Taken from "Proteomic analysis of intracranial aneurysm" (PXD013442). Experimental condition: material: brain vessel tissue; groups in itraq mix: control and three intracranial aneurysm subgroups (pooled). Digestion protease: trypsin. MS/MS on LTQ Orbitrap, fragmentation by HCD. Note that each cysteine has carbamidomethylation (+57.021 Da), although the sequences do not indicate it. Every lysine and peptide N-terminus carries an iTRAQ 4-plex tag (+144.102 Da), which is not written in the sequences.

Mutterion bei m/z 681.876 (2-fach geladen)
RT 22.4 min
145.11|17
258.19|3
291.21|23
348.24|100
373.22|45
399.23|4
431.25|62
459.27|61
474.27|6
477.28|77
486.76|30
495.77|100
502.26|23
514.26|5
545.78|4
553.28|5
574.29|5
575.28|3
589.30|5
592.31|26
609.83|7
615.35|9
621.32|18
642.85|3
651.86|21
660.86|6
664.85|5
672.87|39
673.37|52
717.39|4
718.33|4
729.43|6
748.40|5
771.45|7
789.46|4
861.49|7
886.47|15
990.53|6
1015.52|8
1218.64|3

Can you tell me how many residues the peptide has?
The peptide has 9 residues.

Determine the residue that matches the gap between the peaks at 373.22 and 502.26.
Subtraction gives 129.04, which matches the residue mass of glutamate (E) (129.04).

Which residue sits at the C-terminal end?
Lysine, i.e. K.

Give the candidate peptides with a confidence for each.
LDELRDEGK
P(correct): 0.99

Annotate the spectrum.
- 495.77: y7++
- 348.24: y2+
- 477.28: y3+
- 431.25: y6++
- 459.27: y3-H2O+
- 673.37: precursor-NH3++
- 373.22: b2+
- 672.87: precursor-H2O++
- 486.76: y7-H2O++
- 592.31: y4+
- 502.26: b3+
- 291.21: y1+
- 145.11: whole tag
- 886.47: b6+
- 615.35: b4+
- 1015.52: b7+
- 861.49: y6+
- 771.45: b5+
- 474.27: a3+
- 990.53: y7+
- 553.28: y8++
- 514.26: int DELR
- 574.29: y4-H2O+
- 748.40: y5+
- 399.23: int ELR
- 258.19: b1+
- 575.28: y4-NH3+

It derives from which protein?
Albumin (ALB, P02768), residues 206 to 214.

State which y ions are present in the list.
y1, y2, y3, y4, y5, y6, y7 and y8.

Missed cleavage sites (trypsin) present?
The sequence shows 1: after R5.